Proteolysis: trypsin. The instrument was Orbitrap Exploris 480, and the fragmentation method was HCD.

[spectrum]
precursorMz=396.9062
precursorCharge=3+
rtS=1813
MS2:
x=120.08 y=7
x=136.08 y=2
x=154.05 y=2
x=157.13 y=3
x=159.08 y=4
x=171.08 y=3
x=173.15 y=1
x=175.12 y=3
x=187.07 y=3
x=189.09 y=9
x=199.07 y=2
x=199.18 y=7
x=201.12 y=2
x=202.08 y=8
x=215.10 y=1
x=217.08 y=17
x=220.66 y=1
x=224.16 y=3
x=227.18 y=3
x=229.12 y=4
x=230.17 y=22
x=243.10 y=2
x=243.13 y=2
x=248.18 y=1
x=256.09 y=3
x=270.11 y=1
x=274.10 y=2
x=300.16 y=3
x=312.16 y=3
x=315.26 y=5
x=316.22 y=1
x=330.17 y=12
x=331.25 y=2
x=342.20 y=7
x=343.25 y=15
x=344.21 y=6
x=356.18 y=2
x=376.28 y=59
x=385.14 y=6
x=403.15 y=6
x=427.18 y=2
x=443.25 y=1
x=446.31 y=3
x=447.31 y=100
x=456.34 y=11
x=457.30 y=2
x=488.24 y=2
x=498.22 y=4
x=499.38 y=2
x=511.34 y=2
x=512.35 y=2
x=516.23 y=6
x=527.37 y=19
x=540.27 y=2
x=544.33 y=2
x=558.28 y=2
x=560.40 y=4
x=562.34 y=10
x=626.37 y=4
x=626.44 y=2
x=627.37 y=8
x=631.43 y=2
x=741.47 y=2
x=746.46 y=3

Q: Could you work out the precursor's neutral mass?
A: Subtract 1.00728 from the m/z and multiply the result by 3: 1187.697 Da.

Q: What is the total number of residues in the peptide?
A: A total of 9 residues.

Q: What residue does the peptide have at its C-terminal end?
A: It is lysine (K).

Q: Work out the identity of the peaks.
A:
376.28	y1 +K[TMT6plex]
447.31	y2 +A
224.16	y2++
560.40	y3 +I
631.43	y4 +A
316.22	y4++
746.46	y5 +D
217.08	b2 +SE
330.17	b3 +L
443.25	b4 +I
558.28	b5 +D
199.07	b2-H2O
312.16	b3-H2O
540.27	b5-H2O
189.09	a2
159.08	int(DA-CO)
187.07	int(DA)
199.18	int(LI-CO)
201.12	int(ID-CO)
227.18	int(LI)
229.12	int(ID)
243.13	int(EL)
300.16	int(IDA)
342.20	int(LID)
230.17	whole tag

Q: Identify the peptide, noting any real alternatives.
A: SELIDAIAK[TMT6plex]
P(correct): 99%

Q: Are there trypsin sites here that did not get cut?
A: Zero.

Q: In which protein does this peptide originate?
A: HU family DNA-binding protein (EG352_10755, A0A1Z3W477, Chryseobacterium indologenes), residues 4 to 12 (other genes whose proteins hold it: 3).